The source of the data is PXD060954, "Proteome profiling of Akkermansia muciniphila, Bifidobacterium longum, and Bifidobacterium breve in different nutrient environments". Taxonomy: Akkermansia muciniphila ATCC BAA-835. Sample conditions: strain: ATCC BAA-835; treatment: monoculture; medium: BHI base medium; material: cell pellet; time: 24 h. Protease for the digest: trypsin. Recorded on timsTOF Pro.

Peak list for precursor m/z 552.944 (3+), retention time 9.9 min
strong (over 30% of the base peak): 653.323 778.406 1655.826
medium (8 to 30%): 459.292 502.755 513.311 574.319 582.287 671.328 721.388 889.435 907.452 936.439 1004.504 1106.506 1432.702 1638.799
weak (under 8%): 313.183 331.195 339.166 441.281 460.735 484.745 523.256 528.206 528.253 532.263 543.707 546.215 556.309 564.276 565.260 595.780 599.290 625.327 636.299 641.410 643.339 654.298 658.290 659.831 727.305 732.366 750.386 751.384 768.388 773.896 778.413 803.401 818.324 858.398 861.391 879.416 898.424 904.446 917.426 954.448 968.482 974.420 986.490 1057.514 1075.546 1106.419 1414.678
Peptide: [-18.0106]-ELNKDAPEGFDPSKK (more likely than not)
Observed mass: 1655.810 Da
Peak identities: 459.292 [y4], 574.319 [y5], 721.388 [y6], 778.406 [y7], 907.452 [y8], 1004.504 [y9], 502.755 [y9 2+], 1075.546 [y10], 595.780 [y11 2+], 659.831 [y12 2+], 1432.702 [y13], 339.166 [b3], 582.287 [b5], 653.323 [b6], 879.416 [b8], 936.439 [b9], 441.281 [y4-H2O], 556.309 [y5-H2O], 889.435 [y8-H2O], 986.490 [y9-H2O], 564.276 [b5-H2O], 565.260 [b5-NH3], 636.299 [b6-NH3], 732.366 [b7-H2O], 625.327 [a6], 546.215 [internal PEGFD]